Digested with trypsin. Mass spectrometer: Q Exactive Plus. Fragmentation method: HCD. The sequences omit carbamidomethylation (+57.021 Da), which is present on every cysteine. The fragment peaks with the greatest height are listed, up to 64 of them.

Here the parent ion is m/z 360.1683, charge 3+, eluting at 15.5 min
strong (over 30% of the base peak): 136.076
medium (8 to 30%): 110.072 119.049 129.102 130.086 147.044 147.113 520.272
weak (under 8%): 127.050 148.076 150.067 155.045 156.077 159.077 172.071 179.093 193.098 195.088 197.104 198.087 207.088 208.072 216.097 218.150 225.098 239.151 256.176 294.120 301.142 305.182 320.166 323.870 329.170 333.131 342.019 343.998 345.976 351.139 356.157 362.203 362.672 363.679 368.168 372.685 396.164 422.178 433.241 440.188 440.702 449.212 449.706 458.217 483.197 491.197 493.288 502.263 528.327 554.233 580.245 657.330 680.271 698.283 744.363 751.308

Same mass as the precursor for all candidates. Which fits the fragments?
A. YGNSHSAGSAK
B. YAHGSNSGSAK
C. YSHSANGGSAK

A, namely YGNSHSAGSAK.

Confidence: confident
Fragment matches:
mz,ion
136.076,imm. Y
110.072,imm. H
129.102,y1-H2O
130.086,y1-NH3
147.113,y1
520.272,y6
225.098,internal-SH
329.170,y7^2
372.685,y8^2
433.241,y5
172.071,internal-GN
218.150,y2
362.203,y4
197.104,internal-SH-CO
458.217,y10^2
320.166,y7-H2O^2
657.330,y7
363.679,y8-H2O^2
305.182,y3
193.098,a2
502.263,y6-H2O
449.212,y10-H2O^2
216.097,internal-SAG
159.077,internal-SA
744.363,y8
207.088,internal-SH-H2O
449.706,y10-NH3^2
198.087,internal-SAG-H2O
396.164,internal-GNSH